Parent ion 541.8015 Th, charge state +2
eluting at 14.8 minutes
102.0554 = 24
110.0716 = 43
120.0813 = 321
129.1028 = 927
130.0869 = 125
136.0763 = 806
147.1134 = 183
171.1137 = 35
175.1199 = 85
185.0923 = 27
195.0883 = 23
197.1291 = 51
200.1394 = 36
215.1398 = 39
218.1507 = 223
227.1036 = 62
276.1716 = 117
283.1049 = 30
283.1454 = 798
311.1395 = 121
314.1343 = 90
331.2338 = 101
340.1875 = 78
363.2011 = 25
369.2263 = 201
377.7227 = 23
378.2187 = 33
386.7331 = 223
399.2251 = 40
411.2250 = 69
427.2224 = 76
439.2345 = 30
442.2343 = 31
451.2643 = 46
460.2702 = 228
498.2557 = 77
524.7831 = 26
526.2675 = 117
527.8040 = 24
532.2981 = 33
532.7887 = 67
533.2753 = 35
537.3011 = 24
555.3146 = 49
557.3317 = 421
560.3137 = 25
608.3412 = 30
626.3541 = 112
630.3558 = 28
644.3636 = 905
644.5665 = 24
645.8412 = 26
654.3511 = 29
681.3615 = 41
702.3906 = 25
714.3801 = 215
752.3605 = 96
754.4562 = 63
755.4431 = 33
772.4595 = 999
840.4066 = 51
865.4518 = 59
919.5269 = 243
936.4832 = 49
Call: YFKSPEIAK
Conf.: 0.99
PTMs: none | Elemental formula: C52H79N11O14 | Theoretical neutral mass: 1081.5808 Da | Explained intensity: 82% | Precursor neutral mass: 1081.588 Da | Order not fixed by the main ion series: P5-E6
Interpreted peaks: 102.0554 [immonium E]; 120.0813 [immonium F]; 129.1028 [y1-H2O]; 130.0869 [y1-NH3]; 136.0763 [immonium Y]; 147.1134 [y1]; 185.0923 [SP internal]; 200.1394 [y2-H2O]; 218.1507 [y2]; 227.1036 [PE internal]; 276.1716 [FK internal]; 283.1454 [a2]; 311.1395 [b2]; 314.1343 [SPE internal]; 331.2338 [y3]; 340.1875 [PEI internal]; 363.2011 [FKS internal]; 378.2187 [y7-NH3++]; 386.7331 [y7++]; 411.2250 [PEIA internal]; 427.2224 [SPEI internal]; 439.2345 [b3]; 442.2343 [KSPE internal]; 451.2643 [y8-H2O++]; 526.2675 [b4]; 532.7887 [prec-H2O++]; 557.3317 [y5]; 626.3541 [y6-H2O]; 644.3636 [y6]; 752.3605 [b6]; 772.4595 [y7]; 865.4518 [b7]; 919.5269 [y8]; 936.4832 [b8]

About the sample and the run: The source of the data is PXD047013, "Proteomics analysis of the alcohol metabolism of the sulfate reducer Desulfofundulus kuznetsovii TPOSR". Sample origin: Desulfofundulus sp. TPOSR. Recorded for this sample: strain: TPOSR (DSM 110707); genome: GCF_011393055.1; material: cells; treatment: lactate (20 mM) as electron donor; time: mid-exponential phase. Proteins were subjected to digestion with trypsin. Precursors were fragmented using HCD; instrument: Orbitrap Exploris 480.